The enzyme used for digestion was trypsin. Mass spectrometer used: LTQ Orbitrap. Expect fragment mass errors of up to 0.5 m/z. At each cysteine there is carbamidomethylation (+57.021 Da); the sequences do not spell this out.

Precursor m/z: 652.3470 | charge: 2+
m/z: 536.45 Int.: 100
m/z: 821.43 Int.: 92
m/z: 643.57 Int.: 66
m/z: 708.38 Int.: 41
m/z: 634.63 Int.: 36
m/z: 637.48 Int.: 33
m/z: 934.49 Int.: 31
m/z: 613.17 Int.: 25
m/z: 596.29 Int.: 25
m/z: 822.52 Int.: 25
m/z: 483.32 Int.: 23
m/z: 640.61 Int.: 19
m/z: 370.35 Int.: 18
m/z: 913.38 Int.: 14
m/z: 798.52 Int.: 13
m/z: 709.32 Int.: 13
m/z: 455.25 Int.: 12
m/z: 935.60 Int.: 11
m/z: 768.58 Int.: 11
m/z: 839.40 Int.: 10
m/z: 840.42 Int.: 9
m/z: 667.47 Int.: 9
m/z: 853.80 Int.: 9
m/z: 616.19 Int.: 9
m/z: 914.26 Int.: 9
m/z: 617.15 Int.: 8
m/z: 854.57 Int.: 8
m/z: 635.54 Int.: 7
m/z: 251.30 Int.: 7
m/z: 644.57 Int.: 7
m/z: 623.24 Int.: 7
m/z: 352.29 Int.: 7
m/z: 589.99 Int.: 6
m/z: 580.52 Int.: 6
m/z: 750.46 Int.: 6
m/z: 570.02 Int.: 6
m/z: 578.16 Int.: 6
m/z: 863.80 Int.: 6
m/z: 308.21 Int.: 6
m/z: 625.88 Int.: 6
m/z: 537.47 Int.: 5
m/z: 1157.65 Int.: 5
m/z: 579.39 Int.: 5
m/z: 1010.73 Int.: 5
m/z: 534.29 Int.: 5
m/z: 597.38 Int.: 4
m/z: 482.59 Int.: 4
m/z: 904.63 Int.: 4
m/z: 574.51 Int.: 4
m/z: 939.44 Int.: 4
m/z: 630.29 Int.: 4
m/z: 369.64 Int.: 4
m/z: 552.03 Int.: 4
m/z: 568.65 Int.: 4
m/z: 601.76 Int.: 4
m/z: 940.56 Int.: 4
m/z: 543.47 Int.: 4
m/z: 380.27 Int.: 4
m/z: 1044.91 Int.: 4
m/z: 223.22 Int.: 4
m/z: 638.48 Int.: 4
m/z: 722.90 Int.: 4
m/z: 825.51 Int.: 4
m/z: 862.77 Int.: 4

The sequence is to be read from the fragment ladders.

From precursor m/z 652.3470 and charge 2+, the neutral mass comes to 1302.679 Da.

y series | from C-terminus | start H2O + H+ (19.018):
y 536.45: +517.43 = an unread stretch
y 637.48: +101.03 = T
y 708.38: +70.90 = A
y 821.43: +113.05 = L/I
y 934.49: +113.06 = L/I
Going from the last y ion to the whole peptide (MH+): 369.20 = an unread stretch

b ladder (N-terminus first), start = proton (1.007):
b 370.35: +369.34 = an unread stretch
b 483.32: +112.97 = L/I
b 596.29: +112.97 = L/I
b 667.47: +71.18 = A
b 768.58: +101.11 = T
b 825.51: +56.93 = G
b 939.44: +113.93 = a mass that would fit N, or G + G
b 1010.73: +71.29 = A
b 1157.65: +146.92 = F
From the last b ion to the whole peptide (MH+ - H2O): 128.03 = K/Q

That gives {369.34}LLATG{113.93}AF(K/Q); these steps do not settle the rest. Leu and Ile weigh the same, so both are written L.

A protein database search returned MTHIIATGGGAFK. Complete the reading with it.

369.34: MTH, 369.147 by calculation
113.93: GG, 114.043 by calculation
The whole peptide comes to 1302.675 Da, against 1302.679 measured.

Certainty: 99%
Matched peaks: 536.45 y6, 637.48 y7, 708.38 y8, 821.43 y9, 934.49 y10, 370.35 b3, 483.32 b4, 596.29 b5, 667.47 b6, 768.58 b7, 825.51 b8, 939.44 b10, 1010.73 b11, 1157.65 b12, 352.29 b3-18, 750.46 b7-18, 455.25 a4, 643.57 precursor-18^2, 537.47 y6 iso1, 597.38 b5 iso1, 638.48 y7 iso1, 709.32 y8 iso1, 822.52 y9 iso1, 935.60 y10 iso1